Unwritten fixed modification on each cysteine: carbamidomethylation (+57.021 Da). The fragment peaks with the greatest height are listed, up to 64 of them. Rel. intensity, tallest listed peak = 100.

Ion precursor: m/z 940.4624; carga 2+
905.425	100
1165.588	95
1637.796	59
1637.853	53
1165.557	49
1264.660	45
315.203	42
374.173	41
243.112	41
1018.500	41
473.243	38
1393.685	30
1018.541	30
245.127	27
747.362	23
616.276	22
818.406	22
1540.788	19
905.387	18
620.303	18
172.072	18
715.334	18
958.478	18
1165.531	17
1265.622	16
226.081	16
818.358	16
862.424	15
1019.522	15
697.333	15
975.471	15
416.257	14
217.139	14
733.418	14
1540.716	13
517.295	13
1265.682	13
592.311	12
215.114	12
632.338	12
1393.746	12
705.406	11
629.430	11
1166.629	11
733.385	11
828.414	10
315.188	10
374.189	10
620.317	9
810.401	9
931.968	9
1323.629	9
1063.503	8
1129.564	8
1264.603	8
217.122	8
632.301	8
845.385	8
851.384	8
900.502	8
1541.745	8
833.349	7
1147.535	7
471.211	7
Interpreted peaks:
315.203 → y3+
416.257 → y4+
517.295 → y5+
747.362 → y7+
905.425 → y9+
1018.500 → y10+
1165.588 → y11+
1264.660 → y12+
1393.685 → y13+
697.333 → y13++
1637.796 → y15+
172.072 → b2+
243.112 → b3+
616.276 → b6+
715.334 → b7+
862.424 → b8+
810.401 → y15-H2O++
226.081 → b3-NH3+
845.385 → b8-NH3+
958.478 → b9-NH3+
215.114 → a3+
245.127 → int. PF
374.173 → int. PFE
473.243 → int. PFEV
Proposed sequence: NGAPFEVFLSADDTTPAK - almost certain
Precursor error: +5.5 ppm
Measured neutral mass: 1878.910 Da
Residues the ladder does not order: N1-G2, P4-F5, S10-A11, P16-K18

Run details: Source organism: Pseudomonas syringae. Digestion was done with trypsin. MS instrument: TripleTOF 5600.